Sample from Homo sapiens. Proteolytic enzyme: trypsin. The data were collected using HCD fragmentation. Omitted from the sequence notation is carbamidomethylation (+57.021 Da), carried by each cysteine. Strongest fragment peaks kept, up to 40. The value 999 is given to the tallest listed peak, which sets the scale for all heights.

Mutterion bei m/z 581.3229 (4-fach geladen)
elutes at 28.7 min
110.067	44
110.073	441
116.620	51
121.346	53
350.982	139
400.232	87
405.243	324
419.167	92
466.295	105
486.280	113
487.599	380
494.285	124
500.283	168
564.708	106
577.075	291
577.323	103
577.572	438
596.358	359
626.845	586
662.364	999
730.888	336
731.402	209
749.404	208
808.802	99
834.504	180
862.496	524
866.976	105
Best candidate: RHSIPTGLHANLSEGRPVGPAR, 90%
Modified residues: none; Mass error: +6.9 ppm; Share of listed intensity explained: 75%; Backbone bonds with an ion: 8 of 21; Source protein: Carbohydrate deacetylase (YDJC, A8MPS7); Position in protein: 55-76; Organism: Homo sapiens; Neutral mass: 2321.262 Da
Assigned peaks: immonium H at 110.073, y4 at 400.232, y8 2+ at 405.243, a4 at 466.295, y14 3+ at 487.599, b4 at 494.285, b9 2+ at 500.283, y6 at 596.358, y12 2+ at 626.845, y13 2+ at 662.364, y14 2+ at 730.888, b7-H2O at 731.402, b7 at 749.404, a8 at 834.504, b8 at 862.496